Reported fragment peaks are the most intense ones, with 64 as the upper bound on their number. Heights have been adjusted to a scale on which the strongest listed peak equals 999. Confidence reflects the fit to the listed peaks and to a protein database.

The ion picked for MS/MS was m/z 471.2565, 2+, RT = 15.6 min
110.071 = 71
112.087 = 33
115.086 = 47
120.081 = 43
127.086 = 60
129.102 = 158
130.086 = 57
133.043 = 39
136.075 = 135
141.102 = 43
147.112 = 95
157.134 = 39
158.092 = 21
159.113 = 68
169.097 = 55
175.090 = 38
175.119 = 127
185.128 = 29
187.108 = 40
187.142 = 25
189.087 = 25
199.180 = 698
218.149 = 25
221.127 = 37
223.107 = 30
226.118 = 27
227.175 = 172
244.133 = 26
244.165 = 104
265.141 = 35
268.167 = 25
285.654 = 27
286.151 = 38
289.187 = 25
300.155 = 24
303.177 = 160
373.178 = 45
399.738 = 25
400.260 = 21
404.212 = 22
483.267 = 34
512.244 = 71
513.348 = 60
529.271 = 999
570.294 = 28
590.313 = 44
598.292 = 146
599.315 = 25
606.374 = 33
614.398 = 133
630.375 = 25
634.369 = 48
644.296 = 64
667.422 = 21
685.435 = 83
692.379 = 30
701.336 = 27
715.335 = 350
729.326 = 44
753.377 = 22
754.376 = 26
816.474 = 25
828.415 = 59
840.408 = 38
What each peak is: imm R-NH3 (112.087); int. IA-CO (157.134); y1-NH3 (158.092); y1 (175.119); int. IA (185.128); a2 (199.180); b2 (227.175); y4++ (265.141); y2-NH3 (286.151); int. IAD (300.155); y2 (303.177); y4-NH3 (512.244); y4 (529.271); y5 (644.296); y6 (715.335); y7 (828.415)
Ranking:
#1 LIADPEQR - 0.99
Precursor mass error: +0.7 ppm
Matched intensity: 56%
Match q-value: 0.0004
Neutral mass: 940.498 Da

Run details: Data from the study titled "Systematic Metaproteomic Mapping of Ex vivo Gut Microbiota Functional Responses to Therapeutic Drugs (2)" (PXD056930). Conditions of this sample: organism: human gut metagenome; material: feces (ex vivo cultured gut microbiota). The protease used was trypsin. Fragmentation was carried out by HCD, with Orbitrap Exploris 480 as the instrument.